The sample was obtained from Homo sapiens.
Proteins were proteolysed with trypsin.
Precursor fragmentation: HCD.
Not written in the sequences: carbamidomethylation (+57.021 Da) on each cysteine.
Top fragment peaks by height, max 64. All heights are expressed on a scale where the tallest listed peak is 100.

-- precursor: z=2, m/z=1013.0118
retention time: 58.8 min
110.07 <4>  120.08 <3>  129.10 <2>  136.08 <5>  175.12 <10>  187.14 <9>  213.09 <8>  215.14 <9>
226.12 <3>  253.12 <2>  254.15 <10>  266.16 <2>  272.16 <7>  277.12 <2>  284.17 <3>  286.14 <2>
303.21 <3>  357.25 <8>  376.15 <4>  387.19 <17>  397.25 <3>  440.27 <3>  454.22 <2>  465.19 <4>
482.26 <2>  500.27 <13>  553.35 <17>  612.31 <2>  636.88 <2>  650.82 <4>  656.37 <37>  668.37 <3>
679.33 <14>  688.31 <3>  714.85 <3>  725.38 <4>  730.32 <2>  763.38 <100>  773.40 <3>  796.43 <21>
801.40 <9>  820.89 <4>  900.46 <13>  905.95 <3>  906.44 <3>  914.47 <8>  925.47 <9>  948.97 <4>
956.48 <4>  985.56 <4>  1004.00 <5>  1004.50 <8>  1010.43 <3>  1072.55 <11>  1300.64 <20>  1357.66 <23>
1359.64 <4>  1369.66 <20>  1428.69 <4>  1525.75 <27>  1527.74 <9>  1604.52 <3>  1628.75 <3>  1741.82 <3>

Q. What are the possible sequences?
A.
* ITGLDPAGPMFEGADIHKR, probability 99%

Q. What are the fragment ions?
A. 110.07 Imm-H | 120.08 Imm-F | 175.12 y1 | 187.14 a2 | 213.09 internal-DP | 215.14 b2 | 226.12 internal-PAG | 254.15 b3-18 | 266.16 internal-HK | 272.16 b3 | 277.12 internal-FE | 286.14 internal-GLD | 303.21 y2 | 387.19 internal-TGLD | 440.27 y3 | 482.26 b5-18 | 500.27 b5 | 553.35 y4 | 650.82 y11^2 | 668.37 b7 | 679.33 y12^2 | 714.85 y13^2 | 725.38 b8 | 763.38 y14^2 | 796.43 y7 | 820.89 y15^2 | 905.95 y17^2 | 925.47 y8 | 956.48 y18^2 | 1004.00 precursor-18^2 | 1004.50 precursor-17^2 | 1072.55 y9 | 1300.64 y11 | 1428.69 y13 | 1525.75 y14

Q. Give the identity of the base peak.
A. Ion: y14^2. m/z: 763.38. Corresponds to the last 14 residues (PAGPMFEGADIHKR), charge 2+.